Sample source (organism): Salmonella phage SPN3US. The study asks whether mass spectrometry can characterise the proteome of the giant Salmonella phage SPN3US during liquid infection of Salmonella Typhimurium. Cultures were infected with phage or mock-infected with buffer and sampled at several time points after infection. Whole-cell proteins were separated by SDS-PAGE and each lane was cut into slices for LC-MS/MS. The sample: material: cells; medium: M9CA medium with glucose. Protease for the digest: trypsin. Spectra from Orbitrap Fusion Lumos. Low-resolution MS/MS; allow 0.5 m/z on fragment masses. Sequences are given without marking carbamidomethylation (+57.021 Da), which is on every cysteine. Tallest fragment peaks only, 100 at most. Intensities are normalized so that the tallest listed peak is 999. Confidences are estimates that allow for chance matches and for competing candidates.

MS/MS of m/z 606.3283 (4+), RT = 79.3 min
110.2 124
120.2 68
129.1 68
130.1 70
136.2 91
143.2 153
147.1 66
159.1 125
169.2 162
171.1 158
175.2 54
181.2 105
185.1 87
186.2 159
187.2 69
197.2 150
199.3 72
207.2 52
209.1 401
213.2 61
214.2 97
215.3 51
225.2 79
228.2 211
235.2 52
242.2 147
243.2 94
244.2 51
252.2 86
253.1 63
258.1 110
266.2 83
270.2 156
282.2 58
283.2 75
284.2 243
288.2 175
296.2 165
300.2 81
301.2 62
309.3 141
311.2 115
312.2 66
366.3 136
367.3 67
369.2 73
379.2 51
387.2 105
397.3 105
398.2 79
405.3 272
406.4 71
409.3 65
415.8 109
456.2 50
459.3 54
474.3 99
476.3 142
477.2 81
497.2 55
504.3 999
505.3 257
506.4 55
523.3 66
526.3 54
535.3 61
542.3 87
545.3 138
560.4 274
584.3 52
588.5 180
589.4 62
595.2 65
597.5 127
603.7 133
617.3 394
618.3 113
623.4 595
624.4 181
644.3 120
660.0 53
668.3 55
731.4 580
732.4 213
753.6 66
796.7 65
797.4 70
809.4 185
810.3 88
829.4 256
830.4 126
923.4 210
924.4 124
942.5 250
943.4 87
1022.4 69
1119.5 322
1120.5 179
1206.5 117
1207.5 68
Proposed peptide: HAPVVINVSGLESPVNWPELHK
Assignment confidence: almost certain, 99%
Also possible: nothing close
Calculated monoisotopic mass: 2421.2805 Da
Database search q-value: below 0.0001
Measured neutral mass: 2421.284 Da
Interpreted peaks: {"147.1": "y1", "284.2": "y2", "397.3": "y3", "199.3": "y3^2+", "526.3": "y4", "623.4": "y5", "809.4": "y6", "923.4": "y7", "1022.4": "y8", "1119.5": "y9", "560.4": "y9^2+", "1206.5": "y10", "668.3": "y11^2+", "209.1": "b2", "504.3": "b5", "617.3": "b6", "309.3": "b6^2+", "731.4": "b7", "366.3": "b7^2+", "415.8": "b8^2+", "459.3": "b9^2+", "129.1": "y1-H2O", "130.1": "y1-NH3", "266.2": "y2-H2O", "379.2": "y3-H2O", "387.2": "b4-H2O", "535.3": "b11-H2O^2+", "405.3": "b4 or y6^2+", "159.1": "imm W", "505.3": "b5 isotope", "618.3": "b6 isotope", "624.4": "y5 isotope", "732.4": "b7 isotope", "810.3": "y6 isotope", "924.4": "y7 isotope", "1120.5": "y9 isotope", "1207.5": "y10 isotope"}